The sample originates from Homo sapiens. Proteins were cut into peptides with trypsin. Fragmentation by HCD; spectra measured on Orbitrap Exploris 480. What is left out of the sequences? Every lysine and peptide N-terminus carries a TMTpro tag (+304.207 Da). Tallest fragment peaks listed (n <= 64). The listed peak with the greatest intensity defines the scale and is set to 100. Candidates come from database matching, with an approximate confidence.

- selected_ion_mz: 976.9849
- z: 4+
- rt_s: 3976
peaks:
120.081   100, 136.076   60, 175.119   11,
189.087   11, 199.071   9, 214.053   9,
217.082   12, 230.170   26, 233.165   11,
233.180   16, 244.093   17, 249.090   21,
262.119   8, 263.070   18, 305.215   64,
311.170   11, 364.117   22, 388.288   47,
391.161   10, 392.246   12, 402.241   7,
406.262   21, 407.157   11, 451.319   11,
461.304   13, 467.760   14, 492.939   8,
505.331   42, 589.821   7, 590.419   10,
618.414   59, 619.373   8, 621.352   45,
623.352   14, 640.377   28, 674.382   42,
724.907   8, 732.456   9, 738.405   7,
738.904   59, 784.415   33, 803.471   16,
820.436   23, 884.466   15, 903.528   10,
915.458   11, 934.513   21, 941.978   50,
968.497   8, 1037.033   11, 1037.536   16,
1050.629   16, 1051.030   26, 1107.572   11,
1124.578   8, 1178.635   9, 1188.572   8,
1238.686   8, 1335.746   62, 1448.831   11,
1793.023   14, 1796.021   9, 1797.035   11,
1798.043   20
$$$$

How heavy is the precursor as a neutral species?
Neutral mass = 4 × (m/z − 1.00728) = 3903.910 Da.

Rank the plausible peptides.
STQYMKEYQDAFLFNELKGETM[Oxidation]DTS (prob. 0.99)

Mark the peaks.
120.08	imm. F
136.08	imm. Y
189.09	y_2-18
305.22	intact tag
364.12	int(TM[Oxidation]D)
391.16	int(FNE)
392.25	b_1
407.16	int(YQD)
619.37	int(KGE)
621.35	b_3
674.38	b_6(2+)
732.46	int(ELKG)
738.90	b_7(2+)
784.42	b_4
820.44	b_8(2+)
884.47	b_9(2+)
915.46	b_5
941.98	b_10(2+)
968.50	b_11-18(2+)
1051.03	b_12(2+)
1107.57	b_13(2+)
1124.58	y_8-64
1188.57	y_8

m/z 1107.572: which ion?
At m/z 1107.572: b_13(2+), corresponding to the first 13 residues (STQYMKEYQDAFL), charge 2+.

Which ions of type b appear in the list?
b1, b3, b4, b5, b6, b7, b8, b9, b10, b12 and b13.

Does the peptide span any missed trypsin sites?
2 in total, after K6 and K18.

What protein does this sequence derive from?
RuvB-like 2 (RUVBL2, Q9Y230), residues 439 to 463.